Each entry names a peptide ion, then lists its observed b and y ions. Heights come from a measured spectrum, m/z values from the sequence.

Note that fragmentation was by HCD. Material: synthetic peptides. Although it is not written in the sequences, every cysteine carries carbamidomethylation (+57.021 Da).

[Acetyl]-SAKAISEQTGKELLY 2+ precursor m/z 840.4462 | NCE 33
182.0812 (70) y1
201.0870 (20) b2
295.1652 (170) y2
329.1819 (240) b3
400.2191 (999) b4
513.3031 (440) b5
537.2919 (20) y4
572.3038 (30) b11++
600.3351 (100) b6
636.8251 (519) b12++
665.3868 (40) y5
693.3672 (260) b13++
722.4083 (80) y6
729.3777 (60) b7
740.4063 (40) y13++
749.9092 (70) b14++
823.4560 (70) y7
857.4363 (80) b8
951.5146 (60) y8
958.4840 (110) b9
1015.5055 (70) b10
1080.5571 (30) y9
1143.6005 (80) b11
1167.5892 (150) y10
1272.6431 (80) b12
1280.6732 (110) y11
1351.7103 (90) y12
1385.7271 (40) b13

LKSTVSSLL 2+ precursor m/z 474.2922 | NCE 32
132.1019 (999) y1
242.1863 (130) b2
245.1860 (290) y2
329.2183 (50) b3
430.2660 (40) b4
529.3344 (200) b5
616.3665 (100) b6
703.3985 (529) b7
816.4825 (190) b8
834.4931 (60) y8

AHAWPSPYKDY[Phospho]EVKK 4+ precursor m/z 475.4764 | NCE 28
147.1128 (200) y1
187.6417 (20) y3++
209.1033 (320) b2
275.2078 (70) y2
280.1404 (350) b3
282.1399 (60) b5++
325.6559 (100) b6++
373.6779 (20) y5++
374.2762 (30) y3
417.2003 (170) y9+++
466.2197 (539) b4
478.5619 (30) y11+++
495.2388 (140) y7++
576.7704 (190) y8++
577.2749 (150) b10++
625.2969 (999) y9++
668.8129 (150) y10++
717.3392 (120) y11++
746.3484 (80) y5
861.3754 (150) y6
989.4703 (130) y7
1152.5337 (60) y8
1153.5425 (20) b10